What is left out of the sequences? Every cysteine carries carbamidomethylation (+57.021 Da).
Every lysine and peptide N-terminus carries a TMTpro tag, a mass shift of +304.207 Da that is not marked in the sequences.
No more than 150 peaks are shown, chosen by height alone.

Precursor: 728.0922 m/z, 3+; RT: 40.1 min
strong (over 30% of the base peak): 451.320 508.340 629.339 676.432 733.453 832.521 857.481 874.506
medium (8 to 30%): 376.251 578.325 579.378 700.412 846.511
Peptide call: AGERGVPGPPGAVGPAGK
Certainty: 0.90
Modified residues: only the fixed ones | Calculated mass: 2181.2515 Da | Error: +1.5 ppm | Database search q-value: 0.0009 | Species: Homo sapiens | Order not fixed by the main ion series: G2-V6, P7-A12
Annotation:
b1: 376.25
y1: 451.32
y2: 508.34
y3: 579.38
y4: 676.43
b4-H2O: 700.41
y5: 733.45
y6: 832.52
a6: 846.51
b6-NH3: 857.48
b6: 874.51

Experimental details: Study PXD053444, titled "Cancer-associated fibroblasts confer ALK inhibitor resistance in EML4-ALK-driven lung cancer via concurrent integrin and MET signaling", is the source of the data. Sample organism: Homo sapiens. The sample: run type: fraction series; extract: whole proteome (no phospho-enrichment); tmt channels: vehicle (DMSO) or ALK inhibitor (AL1), monoculture or coculture with fibroblasts, 4 replicates each; fraction: 15. Digestion protease: trypsin. Note that the instrument was Q Exactive.